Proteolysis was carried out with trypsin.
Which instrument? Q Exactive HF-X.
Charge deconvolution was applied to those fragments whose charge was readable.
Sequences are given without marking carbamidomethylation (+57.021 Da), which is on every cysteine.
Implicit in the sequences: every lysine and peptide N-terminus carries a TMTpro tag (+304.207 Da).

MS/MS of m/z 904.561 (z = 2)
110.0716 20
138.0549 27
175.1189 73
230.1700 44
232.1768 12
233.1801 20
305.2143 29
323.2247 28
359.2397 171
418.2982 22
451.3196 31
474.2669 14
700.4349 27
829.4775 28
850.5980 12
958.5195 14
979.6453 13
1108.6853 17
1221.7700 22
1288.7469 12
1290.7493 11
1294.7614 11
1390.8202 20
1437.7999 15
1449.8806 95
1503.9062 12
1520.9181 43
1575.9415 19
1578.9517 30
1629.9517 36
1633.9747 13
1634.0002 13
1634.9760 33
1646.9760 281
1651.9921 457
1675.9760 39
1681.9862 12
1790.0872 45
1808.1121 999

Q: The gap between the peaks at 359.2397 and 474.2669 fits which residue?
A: Here the gap is 115.0272, a match for aspartate (D) with its residue mass of 115.0269.

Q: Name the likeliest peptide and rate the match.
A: LKEELIDAIR, probability 99%

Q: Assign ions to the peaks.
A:
| m/z | ion |
|---|---|
| 175.1189 | y_1 |
| 305.2143 | tag ion |
| 359.2397 | y_3 |
| 418.2982 | b_1 |
| 474.2669 | y_4 |
| 700.4349 | y_6 |
| 829.4775 | y_7 |
| 850.5980 | b_2 |
| 958.5195 | y_8 |
| 979.6453 | b_3 |
| 1108.6853 | b_4 |
| 1221.7700 | b_5 |
| 1390.8202 | y_9 |
| 1449.8806 | b_7 |
| 1520.9181 | b_8 |
| 1634.0002 | b_9 |
| 1808.1121 | precursor |

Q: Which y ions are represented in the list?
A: y1, y3, y4, y6, y7, y8 and y9.